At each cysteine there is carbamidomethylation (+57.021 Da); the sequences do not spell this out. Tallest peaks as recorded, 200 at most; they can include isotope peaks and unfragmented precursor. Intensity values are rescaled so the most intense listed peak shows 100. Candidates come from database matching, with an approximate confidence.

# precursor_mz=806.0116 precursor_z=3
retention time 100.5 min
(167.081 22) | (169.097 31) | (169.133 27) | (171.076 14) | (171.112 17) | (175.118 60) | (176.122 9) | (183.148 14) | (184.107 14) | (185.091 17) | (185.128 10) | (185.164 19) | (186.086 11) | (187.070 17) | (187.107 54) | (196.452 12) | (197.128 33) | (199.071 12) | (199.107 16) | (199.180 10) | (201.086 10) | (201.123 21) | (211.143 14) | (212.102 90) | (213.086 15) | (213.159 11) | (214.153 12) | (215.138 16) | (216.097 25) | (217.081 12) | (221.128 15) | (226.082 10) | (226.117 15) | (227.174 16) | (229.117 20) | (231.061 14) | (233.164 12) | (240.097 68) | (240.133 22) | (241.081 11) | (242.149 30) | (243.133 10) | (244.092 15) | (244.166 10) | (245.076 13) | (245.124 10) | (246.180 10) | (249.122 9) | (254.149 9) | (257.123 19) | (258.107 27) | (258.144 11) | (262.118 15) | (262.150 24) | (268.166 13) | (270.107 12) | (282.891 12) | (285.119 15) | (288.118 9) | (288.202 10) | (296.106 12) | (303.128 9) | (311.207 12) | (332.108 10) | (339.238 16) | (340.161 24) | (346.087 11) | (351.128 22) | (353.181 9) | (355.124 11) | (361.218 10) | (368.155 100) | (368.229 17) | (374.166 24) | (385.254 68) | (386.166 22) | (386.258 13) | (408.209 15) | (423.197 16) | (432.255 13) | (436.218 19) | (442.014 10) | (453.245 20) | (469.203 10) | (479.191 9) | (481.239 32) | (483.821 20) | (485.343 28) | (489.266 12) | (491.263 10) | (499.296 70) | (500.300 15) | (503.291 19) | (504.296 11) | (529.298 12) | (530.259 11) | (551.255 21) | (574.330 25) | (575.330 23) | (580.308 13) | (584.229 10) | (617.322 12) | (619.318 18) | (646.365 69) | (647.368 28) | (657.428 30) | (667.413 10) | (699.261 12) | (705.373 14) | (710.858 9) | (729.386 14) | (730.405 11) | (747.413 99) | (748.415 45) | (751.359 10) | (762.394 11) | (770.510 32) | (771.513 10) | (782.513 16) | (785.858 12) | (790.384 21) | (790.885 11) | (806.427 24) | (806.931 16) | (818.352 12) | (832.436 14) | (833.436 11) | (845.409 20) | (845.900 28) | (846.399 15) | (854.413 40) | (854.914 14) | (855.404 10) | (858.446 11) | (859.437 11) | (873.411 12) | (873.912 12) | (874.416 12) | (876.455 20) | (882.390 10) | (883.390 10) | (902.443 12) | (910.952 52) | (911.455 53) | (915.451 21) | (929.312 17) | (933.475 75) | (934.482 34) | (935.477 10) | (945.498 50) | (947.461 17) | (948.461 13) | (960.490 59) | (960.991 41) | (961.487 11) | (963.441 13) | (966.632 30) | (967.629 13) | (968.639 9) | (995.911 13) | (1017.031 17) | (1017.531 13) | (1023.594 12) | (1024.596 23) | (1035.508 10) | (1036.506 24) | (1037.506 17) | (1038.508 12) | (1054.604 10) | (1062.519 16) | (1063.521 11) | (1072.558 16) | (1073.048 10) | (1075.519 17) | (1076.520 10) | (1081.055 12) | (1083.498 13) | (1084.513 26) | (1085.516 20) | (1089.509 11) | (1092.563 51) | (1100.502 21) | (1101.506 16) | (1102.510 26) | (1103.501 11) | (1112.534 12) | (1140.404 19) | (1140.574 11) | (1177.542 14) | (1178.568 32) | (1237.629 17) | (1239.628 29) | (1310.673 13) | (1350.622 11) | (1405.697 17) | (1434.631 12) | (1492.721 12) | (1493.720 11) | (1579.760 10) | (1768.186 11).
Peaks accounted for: 747.413 -> y6 | 933.475 -> y8 | 499.296 -> y4 | 646.365 -> y5 | 385.254 -> y3 | 175.118 -> y1 | 187.107 -> a2 | 748.415 -> y6 M+1 | 934.482 -> y8 M+1 | 647.368 -> y5 M+1 | 340.161 -> internal PNQ | 551.255 -> internal PNPNQ | 876.455 -> y7 | 368.229 -> y3-NH3 | 1062.519 -> y9 | 423.197 -> internal PNPN | 500.300 -> y4 M+1 | 1177.542 -> y10 | 995.911 -> y17++ | 386.258 -> y3 M+1 | 270.107 -> internal GET-H2O | 1063.521 -> y9 M+1 | 858.446 -> y7-H2O | 346.087 -> internal DDD | 584.229 -> internal PNQED | 469.203 -> internal PNQE | 288.202 -> y2 | 176.122 -> y1 M+1 | 288.118 -> internal GET
Suggested sequence: DVPNPNQEDDDDEGETFNPLR
Match probability: 0.99
Monoisotopic mass: 2415.0099 Da
Intensity explained: 22%
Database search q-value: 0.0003
From protein: Nuclear cap binding protein subunit 1 (NCBP1, A0A671UH97)
Location: 523-543
Measured neutral mass: 2415.013 Da
Residues the ladder does not order: D1-N4, P5-D11
Looks chimeric with: EQQIVIQSSGGLSKDDIENMVK, charge 3, m/z 806.74; its peaks: 246.180 -> y2 | 258.107 -> b2 | 386.166 -> b3 | 491.263 -> y4 | 963.441 -> y8 | 1178.568 -> y10 | 1405.697 -> y13 | 1492.721 -> y14 | 1579.760 -> y15

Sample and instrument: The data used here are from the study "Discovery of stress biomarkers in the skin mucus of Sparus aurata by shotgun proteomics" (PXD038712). Sample origin: Sparus aurata. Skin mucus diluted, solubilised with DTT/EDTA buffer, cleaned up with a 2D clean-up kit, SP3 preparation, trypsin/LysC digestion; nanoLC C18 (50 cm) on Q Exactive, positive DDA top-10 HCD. Recorded for this sample: material: skin mucus; treatment: hypoxia. Enzyme: trypsin. Spectra from Q Exactive.